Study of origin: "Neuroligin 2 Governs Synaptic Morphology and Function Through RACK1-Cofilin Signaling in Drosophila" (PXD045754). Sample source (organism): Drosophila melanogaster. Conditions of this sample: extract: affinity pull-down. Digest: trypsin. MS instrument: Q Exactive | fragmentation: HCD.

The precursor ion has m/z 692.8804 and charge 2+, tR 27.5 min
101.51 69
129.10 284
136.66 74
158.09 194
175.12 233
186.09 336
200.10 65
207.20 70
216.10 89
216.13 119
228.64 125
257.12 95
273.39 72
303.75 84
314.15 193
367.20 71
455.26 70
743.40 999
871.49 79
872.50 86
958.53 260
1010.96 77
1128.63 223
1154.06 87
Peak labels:
175.12: y1
743.40: y7
871.49: y8
958.53: y9
1128.63: y11
186.09: b2
257.12: b3
314.15: b4
455.26: y4-NH3
158.09: a2
200.10: internal AAG
216.13: internal SK
872.50: y8 isotope
Interpretation: NAAGLSKPSSPSLR (high)
Calculated mass: 1383.7470 Da; Mass error: -0.6 ppm; Share of listed intensity explained: 73%; Cleavages seen: 7 of 13; Protein's organism: Drosophila melanogaster; Measured neutral mass: 1383.746 Da